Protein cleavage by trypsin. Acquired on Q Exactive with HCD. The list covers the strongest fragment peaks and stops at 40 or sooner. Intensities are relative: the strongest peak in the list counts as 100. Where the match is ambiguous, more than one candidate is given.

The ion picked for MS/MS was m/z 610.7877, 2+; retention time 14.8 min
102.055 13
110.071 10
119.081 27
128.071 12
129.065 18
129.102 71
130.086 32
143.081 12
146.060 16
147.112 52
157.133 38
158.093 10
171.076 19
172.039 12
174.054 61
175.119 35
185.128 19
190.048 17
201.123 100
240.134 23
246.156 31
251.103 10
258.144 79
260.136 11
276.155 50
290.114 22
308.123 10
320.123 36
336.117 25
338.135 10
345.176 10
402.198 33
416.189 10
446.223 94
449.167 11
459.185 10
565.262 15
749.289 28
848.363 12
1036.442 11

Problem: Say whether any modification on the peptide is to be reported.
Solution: The answer is yes: carbamidomethylation on C8.

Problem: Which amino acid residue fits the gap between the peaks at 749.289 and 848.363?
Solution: They sit 99.074 apart, and that matches valine (V) (residue mass 99.068).

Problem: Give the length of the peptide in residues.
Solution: 11 residues in total.

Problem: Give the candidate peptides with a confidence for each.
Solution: {"LASTVNNC(cam)DAR": "almost certain, 99%"}

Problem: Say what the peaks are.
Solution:
- a2, 157.133
- y1-NH3, 158.093
- y1, 175.119
- b2, 185.128
- y2, 246.156
- y6, 749.289
- y7, 848.363
- y9, 1036.442

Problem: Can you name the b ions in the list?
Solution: b2.

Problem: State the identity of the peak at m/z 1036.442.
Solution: m/z 1036.442, ion y9, the last 9 residues (STVNNCDAR), charge 1+.